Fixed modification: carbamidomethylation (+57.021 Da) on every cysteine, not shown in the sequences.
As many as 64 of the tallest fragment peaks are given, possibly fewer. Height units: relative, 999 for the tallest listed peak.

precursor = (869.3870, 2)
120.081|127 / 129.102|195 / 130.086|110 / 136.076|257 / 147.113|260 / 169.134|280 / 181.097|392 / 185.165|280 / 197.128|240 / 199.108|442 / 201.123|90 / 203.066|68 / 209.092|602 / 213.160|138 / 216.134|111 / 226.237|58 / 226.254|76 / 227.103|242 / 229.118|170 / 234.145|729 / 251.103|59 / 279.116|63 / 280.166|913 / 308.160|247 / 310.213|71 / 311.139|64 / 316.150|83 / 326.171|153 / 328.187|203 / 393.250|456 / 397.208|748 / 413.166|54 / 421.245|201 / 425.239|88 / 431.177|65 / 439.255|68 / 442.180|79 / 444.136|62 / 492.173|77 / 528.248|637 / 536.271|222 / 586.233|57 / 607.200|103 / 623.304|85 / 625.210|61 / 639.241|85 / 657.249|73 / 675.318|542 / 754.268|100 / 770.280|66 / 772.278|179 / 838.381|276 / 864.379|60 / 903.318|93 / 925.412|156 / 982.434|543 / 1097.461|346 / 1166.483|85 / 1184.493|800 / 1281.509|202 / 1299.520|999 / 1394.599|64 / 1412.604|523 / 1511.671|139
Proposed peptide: EPVLDSDGSYFMYSK, near certain
Mods: none
Monoisotopic mass: 1736.7604 Da
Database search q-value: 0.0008
Neutral mass: 1736.759 Da
Peptide ends: one end was not made by the enzyme
Explained peaks: immonium F 120.081; y1-H2O+ 129.102; y1-NH3+ 130.086; immonium Y 136.076; y1+ 147.113; PV-CO internal 169.134; VL-CO internal 185.165; PV internal 197.128; a2+ 199.108; LD-CO internal 201.123; DS internal 203.066; b2-H2O+ 209.092; VL internal 213.160; y2-H2O+ 216.134; b2+ 227.103; LD internal 229.118; y2+ 234.145; SY internal 251.103; FM internal 279.116; b3-H2O+ 308.160; PVL internal 310.213; YF internal 311.139; LDS internal 316.150; b3+ 326.171; VLD internal 328.187; y3+ 397.208; b4-H2O+ 421.245; PVLD internal 425.239; LDSD internal 431.177; b4+ 439.255; YFM internal 442.180; y4+ 528.248; b5-H2O+ 536.271; b6-H2O+ 623.304; y5+ 675.318; y6+ 838.381; y7+ 925.412; y8+ 982.434; y9+ 1097.461; y10-H2O+ 1166.483; y10+ 1184.493; y11-H2O+ 1281.509; y11+ 1299.520; y12-H2O+ 1394.599; y12+ 1412.604; y13+ 1511.671

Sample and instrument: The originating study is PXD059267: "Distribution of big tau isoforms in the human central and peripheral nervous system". The specimen is from Homo sapiens. The study maps the distribution of big tau, a longer tau isoform containing exon 4a-long of MAPT, across human central and peripheral nervous tissues by mass spectrometry. These runs analyse tryptic digests of human spinal cord, sciatic nerve and brain tissue to confirm the big tau sequence. Recorded for this sample: material: spinal cord. Digested with trypsin. Run on Orbitrap Exploris 480, fragmented with HCD.